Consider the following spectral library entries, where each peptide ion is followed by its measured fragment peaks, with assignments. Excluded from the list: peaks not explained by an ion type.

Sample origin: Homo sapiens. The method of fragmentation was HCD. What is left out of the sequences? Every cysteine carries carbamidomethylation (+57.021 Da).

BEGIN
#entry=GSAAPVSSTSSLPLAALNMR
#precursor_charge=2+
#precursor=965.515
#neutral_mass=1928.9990
Mass;RelativeIntensity;Ion
169.136;22;int(PV-CO)
175.121;4;y1
197.130;6;int(PV)
198.090;23;b3-H2O
216.100;5;b3
284.162;13;int(PVS)
287.139;7;b4
420.205;7;y3
533.295;5;y4
604.330;12;y5
675.365;6;y6
885.507;100;y8
998.591;15;y9
1085.622;18;y10
1172.655;24;y11
1273.709;14;y12
1360.753;12;y13
1447.777;23;y14
1643.896;11;y16
1644.893;18;y16 M+1
END
Assignment confidence: 99%

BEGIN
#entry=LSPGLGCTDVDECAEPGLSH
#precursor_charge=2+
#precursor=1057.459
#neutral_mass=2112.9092
Mass;RelativeIntensity;Ion
110.071;5;imm. H
155.081;5;int(PG)
156.076;12;y1
225.097;1;y2-H2O
243.107;10;y2
268.164;2;int(PGL)
325.184;2;int(PGLG)
337.186;2;b4-H2O
355.195;6;b4
356.190;2;y3
468.280;2;b5
510.264;35;y5
621.298;2;y6-H2O
639.305;2;y6
870.373;5;y8
948.397;3;y18-H2O^2+
957.399;100;y18^2+
1000.922;6;y19^2+
1048.456;9;prec-H2O^2+
1114.445;7;y10
1213.511;2;y11
1604.646;6;b15
1646.629;8;y15
END
Assignment confidence: 99%

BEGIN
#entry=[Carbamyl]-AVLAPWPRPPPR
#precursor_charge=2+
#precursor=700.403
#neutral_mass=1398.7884
Mass;RelativeIntensity;Ion
112.087;6;imm. R-NH3
115.050;7;b1
141.102;4;int(AP-CO)
159.092;6;imm. W
169.097;5;int(AP)
175.119;22;y1
185.165;5;int(VL-CO)
186.124;21;a2
213.160;5;int(VL)
214.119;100;b2
254.161;9;y2-H2O
256.144;12;int(PW-CO)
272.172;4;y2
284.139;16;int(PW)
284.197;9;int(VLA)
299.208;6;a3
309.192;3;b3-H2O
327.203;63;b3
360.219;5;y6^2+
369.225;4;y3
398.240;15;b4
449.250;9;y4-NH3
466.277;38;y4
493.272;4;y8-NH3^2+
501.785;13;y8^2+
537.296;8;int(PWPR)
593.846;5;y10^2+
691.889;12;prec-NH3^2+
702.405;32;y6-NH3
719.432;7;y6
888.486;5;y7-NH3
906.532;5;a8
917.500;4;b8-NH3
934.529;8;b8
985.537;51;y8-NH3
1002.564;31;y8
1013.569;4;b9-H2O
1031.581;5;b9
1056.574;16;y9-NH3
1073.601;9;y9
1169.659;5;y10-NH3
1186.685;4;y10
END
Assignment confidence: 99%